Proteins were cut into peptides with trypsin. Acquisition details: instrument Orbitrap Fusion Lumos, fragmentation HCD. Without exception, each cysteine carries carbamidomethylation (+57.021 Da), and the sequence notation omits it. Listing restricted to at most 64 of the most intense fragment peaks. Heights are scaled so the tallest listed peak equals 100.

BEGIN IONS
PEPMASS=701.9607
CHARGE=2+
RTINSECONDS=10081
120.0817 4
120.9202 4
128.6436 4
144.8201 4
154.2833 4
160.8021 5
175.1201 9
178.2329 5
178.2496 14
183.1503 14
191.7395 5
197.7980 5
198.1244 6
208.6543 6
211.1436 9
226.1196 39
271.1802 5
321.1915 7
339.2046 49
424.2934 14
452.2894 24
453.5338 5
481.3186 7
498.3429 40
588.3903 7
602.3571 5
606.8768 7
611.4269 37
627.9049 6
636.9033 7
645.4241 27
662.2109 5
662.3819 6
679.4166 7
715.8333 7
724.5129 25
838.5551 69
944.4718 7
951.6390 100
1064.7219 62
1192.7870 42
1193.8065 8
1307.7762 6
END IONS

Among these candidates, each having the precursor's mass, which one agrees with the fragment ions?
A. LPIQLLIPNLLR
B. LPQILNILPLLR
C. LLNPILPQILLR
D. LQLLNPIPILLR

(B)
Compare the matched b and y ions: 7 for A, 13 for B, 2 for C and 5 for D.

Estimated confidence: near certain
Interpreted peaks:
  951.64 y(8)
  838.56 y(7)
  1064.72 y(9)
  339.20 b(3)
  1192.79 y(10)
  498.34 y(4)
  226.12 int. PQ
  611.43 y(5)
  645.42 y(11)^2
  724.51 y(6)
  452.29 b(4)
  183.15 a(2)
  424.29 a(4)
  211.14 b(2)
  175.12 y(1)
  679.42 b(6)
  321.19 b(3)-H2O
  636.90 y(11)-NH3^2
  481.32 y(4)-NH3
  198.12 int. PQ-CO
  271.18 y(2)-NH3